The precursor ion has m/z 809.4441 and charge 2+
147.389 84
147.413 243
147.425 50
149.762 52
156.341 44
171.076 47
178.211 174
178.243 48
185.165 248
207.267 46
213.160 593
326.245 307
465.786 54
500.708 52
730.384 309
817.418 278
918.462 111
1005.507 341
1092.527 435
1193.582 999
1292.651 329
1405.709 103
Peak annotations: 730.384 (y7), 817.418 (y8), 918.462 (y9), 1005.507 (y10), 1092.527 (y11), 1193.582 (y12), 1292.651 (y13), 1405.709 (y14), 213.160 (b2), 326.245 (b3), 185.165 (a2)
Best match: LVLVTSSTSPSGSNIR
Estimated probability: 99%
Share of listed intensity explained: 82% | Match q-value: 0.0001 | Stretches of unproven order: L1-V2, P10-R16

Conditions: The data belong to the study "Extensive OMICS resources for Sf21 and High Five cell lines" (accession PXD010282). Species in the dataset: Spodoptera frugiperda and Trichoplusia ni. Sample conditions: strain: High Five; material: cells; extract: tryptic peptides, high pH reversed-phase prefractionated; method: MaxQuant Andromeda peak list, HCD FTMS. Peptides were generated by digestion with trypsin. Fragments with a clear isotope pattern were recalculated as singly charged ions.